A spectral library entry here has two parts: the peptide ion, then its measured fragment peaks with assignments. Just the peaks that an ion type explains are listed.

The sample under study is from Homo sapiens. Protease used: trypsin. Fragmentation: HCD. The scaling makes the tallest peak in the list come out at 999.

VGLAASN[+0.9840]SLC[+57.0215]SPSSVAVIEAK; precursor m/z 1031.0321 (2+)
242.150  181 (int. GLA)
270.182  537 (b_3)
274.122  148 (int. LC[+57.0215])
313.187  289 (int. GLAA)
313.222  216 (a_4)
329.181  575 (y_3-H2O)
341.217  214 (b_4)
347.194  182 (y_3)
460.278  620 (y_4)
630.385  274 (y_6)
1000.563  722 (y_10)
1087.594  734 (y_11)
1247.629  602 (y_12)
1562.768  602 (y_15)
1649.780  999 (y_16)
How sure: very high, 99%

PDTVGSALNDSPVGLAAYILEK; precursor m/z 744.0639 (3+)
129.103  268 (y_1-H2O)
136.076  196 (imm Y)
147.114  434 (y_1)
169.134  592 (int. PV-CO)
197.129  526 (int. PV)
213.087  203 (b_2)
230.078  215 (int. ND)
254.151  352 (int. PVG)
276.156  239 (y_2)
296.125  219 (b_3-H2O)
314.137  365 (b_3)
338.208  436 (int. ILE-H2O)
356.218  218 (int. ILE)
389.240  361 (y_3)
502.326  280 (y_4)
539.249  191 (b_6-H2O)
557.260  257 (b_6)
587.351  419 (y_11++)
587.851  532 (y_11++ 13C)
610.280  310 (b_7-H2O)
628.297  315 (b_7)
665.392  297 (y_5)
736.426  555 (y_6)
741.381  261 (b_8)
807.466  732 (y_7)
920.540  221 (y_8)
977.569  999 (y_9)
1039.466  362 (b_11-H2O)
1057.491  300 (b_11)
1173.696  476 (y_11)
How sure: very high, 99%